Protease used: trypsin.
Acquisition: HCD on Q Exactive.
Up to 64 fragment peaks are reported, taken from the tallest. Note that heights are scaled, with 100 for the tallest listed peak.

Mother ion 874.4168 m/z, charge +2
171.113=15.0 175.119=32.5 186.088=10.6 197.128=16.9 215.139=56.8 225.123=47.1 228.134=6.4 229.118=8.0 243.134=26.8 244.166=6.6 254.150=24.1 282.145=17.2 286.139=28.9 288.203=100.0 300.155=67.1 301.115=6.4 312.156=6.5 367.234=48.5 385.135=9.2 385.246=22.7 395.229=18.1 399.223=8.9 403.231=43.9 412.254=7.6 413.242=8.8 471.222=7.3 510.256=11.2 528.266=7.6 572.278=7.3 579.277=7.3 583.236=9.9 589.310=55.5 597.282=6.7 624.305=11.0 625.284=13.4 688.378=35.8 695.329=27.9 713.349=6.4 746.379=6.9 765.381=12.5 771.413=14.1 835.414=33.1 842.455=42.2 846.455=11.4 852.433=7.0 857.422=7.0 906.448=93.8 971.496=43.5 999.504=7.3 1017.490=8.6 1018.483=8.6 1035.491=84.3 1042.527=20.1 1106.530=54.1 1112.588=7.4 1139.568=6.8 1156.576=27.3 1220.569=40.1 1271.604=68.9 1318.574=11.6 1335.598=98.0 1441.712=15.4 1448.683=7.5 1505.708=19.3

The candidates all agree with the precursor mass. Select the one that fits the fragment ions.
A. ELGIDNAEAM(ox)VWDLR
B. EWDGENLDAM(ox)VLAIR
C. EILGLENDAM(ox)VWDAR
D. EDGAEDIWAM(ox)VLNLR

Choose A, ELGIDNAEAM(ox)VWDLR. b and y ions that find a matching peak: 18 for A, 3 for B, 5 for C and 2 for D.

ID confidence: near certain
Peak annotations:
| m/z | ion |
|---|---|
| 171.113 | LG internal |
| 175.119 | y1 |
| 186.088 | NA internal |
| 215.139 | a2 |
| 225.123 | b2-H2O |
| 229.118 | ID internal |
| 243.134 | b2 |
| 282.145 | b3-H2O |
| 286.139 | GID internal |
| 288.203 | y2 |
| 300.155 | b3 |
| 301.115 | DNA internal |
| 385.246 | a4 |
| 395.229 | b4-H2O |
| 399.223 | LGID internal |
| 403.231 | y3 |
| 413.242 | b4 |
| 510.256 | b5-H2O |
| 528.266 | b5 |
| 572.278 | y4-NH3 |
| 589.310 | y4 |
| 624.305 | b6-H2O |
| 625.284 | b6-NH3 |
| 688.378 | y5 |
| 695.329 | b7-H2O |
| 713.349 | b7 |
| 771.413 | y6-CH4SO |
| 835.414 | y6 |
| 842.455 | y7-CH4SO |
| 906.448 | y7 |
| 971.496 | y8-CH4SO |
| 1017.490 | y8-H2O |
| 1035.491 | y8 |
| 1042.527 | y9-CH4SO |
| 1106.530 | y9 |
| 1156.576 | y10-CH4SO |
| 1220.569 | y10 |
| 1271.604 | y11-CH4SO |
| 1318.574 | y11-NH3 |
| 1335.598 | y11 |
| 1441.712 | y13-CH4SO |
| 1448.683 | y12 |
| 1505.708 | y13 |